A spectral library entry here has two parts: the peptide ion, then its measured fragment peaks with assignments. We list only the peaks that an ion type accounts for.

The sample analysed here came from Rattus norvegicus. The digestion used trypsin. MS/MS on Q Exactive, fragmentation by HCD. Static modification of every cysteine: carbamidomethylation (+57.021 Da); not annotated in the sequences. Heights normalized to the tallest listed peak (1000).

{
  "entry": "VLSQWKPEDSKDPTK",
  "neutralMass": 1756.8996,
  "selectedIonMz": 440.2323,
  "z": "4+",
  "ions": {"147.11": [358, "y1"],"159.09": [406, "W immonium"],"171.11": [97, "internal PT-CO"],"173.13": [204, "internal LS-CO"],"185.17": [812, "a2"],"198.09": [52, "internal SQ-H2O"],"199.11": [161, "internal PT"],"201.12": [80, "internal LS"],"213.16": [179, "b2"],"216.10": [511, "internal SQ"],"216.13": [88, "internal SK"],"248.16": [185, "y2"],"315.18": [312, "internal WK"],"327.20": [93, "y3-H2O"],"331.16": [149, "internal DSK"],"342.13": [93, "internal PED"],"345.21": [1000, "y3"],"402.18": [116, "internal SQW"],"460.24": [200, "y4"],"508.75": [64, "y9^2+"],"557.25": [65, "internal PEDSK"],"672.28": [206, "internal PEDSKD"],"675.36": [73, "y6"],"773.37": [74, "y13^2+"],"773.88": [81, "y13^2+ iso1"],"790.40": [116, "y7"],"1016.49": [773, "y9"]}
}
How sure: 0.99